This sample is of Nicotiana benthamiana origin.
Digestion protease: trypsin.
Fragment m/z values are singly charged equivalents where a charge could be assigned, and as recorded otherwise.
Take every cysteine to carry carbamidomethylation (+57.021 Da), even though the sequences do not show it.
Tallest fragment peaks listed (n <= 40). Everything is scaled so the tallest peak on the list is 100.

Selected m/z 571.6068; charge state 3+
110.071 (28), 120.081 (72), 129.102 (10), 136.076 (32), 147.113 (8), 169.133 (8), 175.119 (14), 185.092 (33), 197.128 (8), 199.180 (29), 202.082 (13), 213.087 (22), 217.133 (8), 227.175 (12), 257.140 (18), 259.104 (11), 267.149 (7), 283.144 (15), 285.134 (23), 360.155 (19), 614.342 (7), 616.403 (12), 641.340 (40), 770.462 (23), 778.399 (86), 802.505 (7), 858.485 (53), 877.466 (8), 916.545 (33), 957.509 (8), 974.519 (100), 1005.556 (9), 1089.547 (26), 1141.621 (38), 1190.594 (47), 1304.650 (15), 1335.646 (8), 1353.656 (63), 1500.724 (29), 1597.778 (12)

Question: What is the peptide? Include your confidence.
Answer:
- DPFYTDPVHGYVFR (confident)

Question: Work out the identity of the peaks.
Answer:
175.12 y_1
641.34 y_5
778.40 y_6
877.47 y_7
974.52 y_8
1089.55 y_9
1190.59 y_10
1353.66 y_11
1500.72 y_12
1597.78 y_13
213.09 b_2
360.16 b_3
1335.65 y_11-H2O
185.09 a_2
169.13 internal PV-CO
197.13 internal PV
110.07 immonium H
120.08 immonium F
136.08 immonium Y